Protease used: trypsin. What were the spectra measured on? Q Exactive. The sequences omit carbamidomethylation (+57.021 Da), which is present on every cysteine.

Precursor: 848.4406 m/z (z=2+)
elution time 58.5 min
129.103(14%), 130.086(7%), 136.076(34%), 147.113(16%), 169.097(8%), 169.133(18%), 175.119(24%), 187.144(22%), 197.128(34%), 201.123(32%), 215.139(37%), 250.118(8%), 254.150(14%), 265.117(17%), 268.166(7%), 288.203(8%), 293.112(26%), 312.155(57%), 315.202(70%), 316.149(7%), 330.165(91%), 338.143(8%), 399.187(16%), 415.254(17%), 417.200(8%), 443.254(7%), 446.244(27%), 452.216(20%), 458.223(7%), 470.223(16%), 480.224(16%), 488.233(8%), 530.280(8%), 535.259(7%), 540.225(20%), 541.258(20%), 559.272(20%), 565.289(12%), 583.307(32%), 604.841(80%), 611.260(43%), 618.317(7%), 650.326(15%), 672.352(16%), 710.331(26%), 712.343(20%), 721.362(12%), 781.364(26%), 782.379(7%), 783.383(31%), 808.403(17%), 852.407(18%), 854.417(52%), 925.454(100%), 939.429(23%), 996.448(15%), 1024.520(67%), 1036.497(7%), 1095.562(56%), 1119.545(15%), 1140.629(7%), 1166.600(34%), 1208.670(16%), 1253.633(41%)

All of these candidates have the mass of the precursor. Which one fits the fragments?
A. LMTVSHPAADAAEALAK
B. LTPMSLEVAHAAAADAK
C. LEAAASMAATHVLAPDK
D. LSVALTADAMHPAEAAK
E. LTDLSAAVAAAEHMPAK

E, peptide LTDLSAAVAAAEHMPAK. Ion types: b and y; matched: 2 for A, 5 for B, 1 for C, 4 for D and 17 for E.

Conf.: confident, 99%
Peak assignments: y1-H2O at 129.103; y1-NH3 at 130.086; y1 at 147.113; internal-PA at 169.097; a2 at 187.144; b2-H2O at 197.128; y2-NH3 at 201.123; b2 at 215.139; b3-H2O at 312.155; y3 at 315.202; internal-DLS at 316.149; b3 at 330.165; internal-AEH at 338.143; a4 at 415.254; internal-TDLS at 417.200; b4 at 443.254; y4 at 446.244; b5 at 530.280; y5 at 583.307; y13-H2O^2+ at 618.317; b7 at 672.352; y6 at 712.343; y7 at 783.383; y8 at 854.417; y9 at 925.454; y10 at 1024.520; y11 at 1095.562; y12 at 1166.600; y13 at 1253.633